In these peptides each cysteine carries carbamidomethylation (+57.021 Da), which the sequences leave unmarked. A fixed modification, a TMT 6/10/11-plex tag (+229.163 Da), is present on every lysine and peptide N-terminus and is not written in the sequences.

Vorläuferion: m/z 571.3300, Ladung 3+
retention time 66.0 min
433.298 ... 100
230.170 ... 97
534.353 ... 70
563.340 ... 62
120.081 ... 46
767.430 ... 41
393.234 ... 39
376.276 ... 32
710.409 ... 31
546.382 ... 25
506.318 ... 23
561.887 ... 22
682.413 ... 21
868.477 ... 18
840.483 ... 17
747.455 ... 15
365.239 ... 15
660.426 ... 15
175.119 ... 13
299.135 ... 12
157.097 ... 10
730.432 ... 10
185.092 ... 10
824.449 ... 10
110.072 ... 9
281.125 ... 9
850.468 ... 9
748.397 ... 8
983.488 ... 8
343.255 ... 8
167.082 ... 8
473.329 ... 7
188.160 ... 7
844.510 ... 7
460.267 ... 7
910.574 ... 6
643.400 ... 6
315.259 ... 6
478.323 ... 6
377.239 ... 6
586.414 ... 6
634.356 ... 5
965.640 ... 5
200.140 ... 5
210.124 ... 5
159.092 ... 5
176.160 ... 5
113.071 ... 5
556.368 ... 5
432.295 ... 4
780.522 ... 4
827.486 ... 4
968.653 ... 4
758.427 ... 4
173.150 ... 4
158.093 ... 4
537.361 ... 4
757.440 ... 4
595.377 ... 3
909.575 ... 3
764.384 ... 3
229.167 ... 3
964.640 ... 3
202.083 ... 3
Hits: {"YLGFGTPSNLGK": "90%"}
Modifications: only the fixed ones
Chemical formula: C74[13C]8H128N16[15N]2O21
Monoisotopic mass: 1710.9711 Da
Precursor error: -1.7 ppm
Share of listed intensity explained: 71%
Organism: Mus musculus
Residues the ladder does not order: none
Matched peaks: y1 = 376.28; y2 = 433.30; y3 = 546.38; y4 = 660.43; y5 = 747.46; y6 = 844.51; b1 = 393.23; b2 = 506.32; b3 = 563.34; b4 = 710.41; b5 = 767.43; b6 = 868.48; y4-NH3 = 643.40; y5-NH3 = 730.43; y6-NH3 = 827.49; b6-H2O = 850.47; a1 = 365.24; a2 = 478.32; a4 = 682.41; a6 = 840.48; internal PS-CO = 157.10; internal PS-H2O = 167.08; internal PS = 185.09; internal SN = 202.08; internal PSN-H2O = 281.13; internal PSN = 299.14; imm F = 120.08; intact tag = 230.17

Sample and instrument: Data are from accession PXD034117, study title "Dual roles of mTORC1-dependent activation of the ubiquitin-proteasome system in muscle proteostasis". Sample source (organism): Mus musculus. The digest was prepared with trypsin. Mass spectrometer: Q Exactive HF.